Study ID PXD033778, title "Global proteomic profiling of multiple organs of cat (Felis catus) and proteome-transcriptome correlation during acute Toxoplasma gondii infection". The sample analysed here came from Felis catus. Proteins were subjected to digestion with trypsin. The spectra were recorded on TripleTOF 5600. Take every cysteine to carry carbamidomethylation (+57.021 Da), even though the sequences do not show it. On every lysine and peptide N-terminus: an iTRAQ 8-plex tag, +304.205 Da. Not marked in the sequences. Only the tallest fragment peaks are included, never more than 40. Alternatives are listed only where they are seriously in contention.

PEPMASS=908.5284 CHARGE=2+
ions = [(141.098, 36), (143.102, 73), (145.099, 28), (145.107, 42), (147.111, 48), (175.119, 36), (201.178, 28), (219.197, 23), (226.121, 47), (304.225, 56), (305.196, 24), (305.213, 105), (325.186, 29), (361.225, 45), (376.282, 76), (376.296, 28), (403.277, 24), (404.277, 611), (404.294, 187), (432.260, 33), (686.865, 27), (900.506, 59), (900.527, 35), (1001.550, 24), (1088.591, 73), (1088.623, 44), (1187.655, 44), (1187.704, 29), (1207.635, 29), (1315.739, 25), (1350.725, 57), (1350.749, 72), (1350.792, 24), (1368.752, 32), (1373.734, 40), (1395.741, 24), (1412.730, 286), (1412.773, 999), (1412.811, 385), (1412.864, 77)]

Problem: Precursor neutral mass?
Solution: (m/z − 1.00728) × 2 = 1815.042 Da.

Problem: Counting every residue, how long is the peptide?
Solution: Peptide length = 14 residues.

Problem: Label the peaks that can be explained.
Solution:
175.119  y1
305.213  cleaved tag
325.186  int(PQV)
361.225  y3
376.282  a1
404.277  b1
900.506  y8
1001.550  y9
1088.591  y10
1187.655  y11
1315.739  y12
1395.741  y13-NH3
1412.773  y13

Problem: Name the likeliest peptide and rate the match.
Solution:
1) VPQVSTPTLVEVSR [99%]

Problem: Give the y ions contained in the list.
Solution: y1, y3, y8, y9, y10, y11, y12 and y13.

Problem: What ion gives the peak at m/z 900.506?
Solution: m/z: 900.506 | Ion: y8 | Description: the last 8 residues (PTLVEVSR), charge 1+

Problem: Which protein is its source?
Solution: Albumin (ALB, P49064), residues 439 to 452 (other genes whose proteins hold it: 2).

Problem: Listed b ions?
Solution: b1.